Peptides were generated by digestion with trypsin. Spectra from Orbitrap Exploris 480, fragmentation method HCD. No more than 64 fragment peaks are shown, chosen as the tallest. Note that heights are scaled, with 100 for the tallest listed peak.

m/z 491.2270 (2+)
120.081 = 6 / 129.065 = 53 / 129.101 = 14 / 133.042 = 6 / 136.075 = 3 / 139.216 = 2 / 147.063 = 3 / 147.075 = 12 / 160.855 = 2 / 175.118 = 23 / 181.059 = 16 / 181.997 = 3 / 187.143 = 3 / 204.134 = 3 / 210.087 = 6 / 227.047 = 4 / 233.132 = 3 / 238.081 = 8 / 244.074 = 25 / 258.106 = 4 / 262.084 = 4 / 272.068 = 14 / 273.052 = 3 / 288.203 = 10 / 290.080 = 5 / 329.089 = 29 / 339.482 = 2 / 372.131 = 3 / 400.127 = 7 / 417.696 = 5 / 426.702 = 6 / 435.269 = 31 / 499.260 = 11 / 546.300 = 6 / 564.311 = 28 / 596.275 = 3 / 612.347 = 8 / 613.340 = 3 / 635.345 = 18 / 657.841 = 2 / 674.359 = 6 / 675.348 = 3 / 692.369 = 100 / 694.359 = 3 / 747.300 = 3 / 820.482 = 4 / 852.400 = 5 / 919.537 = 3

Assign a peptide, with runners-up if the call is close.
* EC[Carbamidomethyl]GAEFIR - secure, 99%

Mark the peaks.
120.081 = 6 immonium F / 129.065 = 53 int(GA) / 129.101 = 14 n/a / 133.042 = 6 immonium C(cam) / 136.075 = 3 n/a / 139.216 = 2 n/a / 147.063 = 3 n/a / 147.075 = 12 n/a / 160.855 = 2 n/a / 175.118 = 23 y1 / 181.059 = 16 n/a / 181.997 = 3 n/a / 187.143 = 3 n/a / 204.134 = 3 n/a / 210.087 = 6 n/a / 227.047 = 4 n/a / 233.132 = 3 n/a / 238.081 = 8 n/a / 244.074 = 25 n/a / 258.106 = 4 int(GAE) / 262.084 = 4 a2 / 272.068 = 14 b2-H2O / 273.052 = 3 n/a / 288.203 = 10 y2 / 290.080 = 5 b2 / 329.089 = 29 b3-H2O / 339.482 = 2 n/a / 372.131 = 3 n/a / 400.127 = 7 b4-H2O / 417.696 = 5 y7-H2O²⁺ / 426.702 = 6 y7²⁺ / 435.269 = 31 y3 / 499.260 = 11 n/a / 546.300 = 6 y4-H2O / 564.311 = 28 y4 / 596.275 = 3 n/a / 612.347 = 8 n/a / 613.340 = 3 n/a / 635.345 = 18 y5 / 657.841 = 2 n/a / 674.359 = 6 y6-H2O / 675.348 = 3 y6-NH3 / 692.369 = 100 y6 / 694.359 = 3 n/a / 747.300 = 3 n/a / 820.482 = 4 n/a / 852.400 = 5 y7 / 919.537 = 3 n/a

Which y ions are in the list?
y1, y2, y3, y4, y5, y6 and y7.

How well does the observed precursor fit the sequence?
m/z (calc) = 491.2266; error = +0.9 ppm.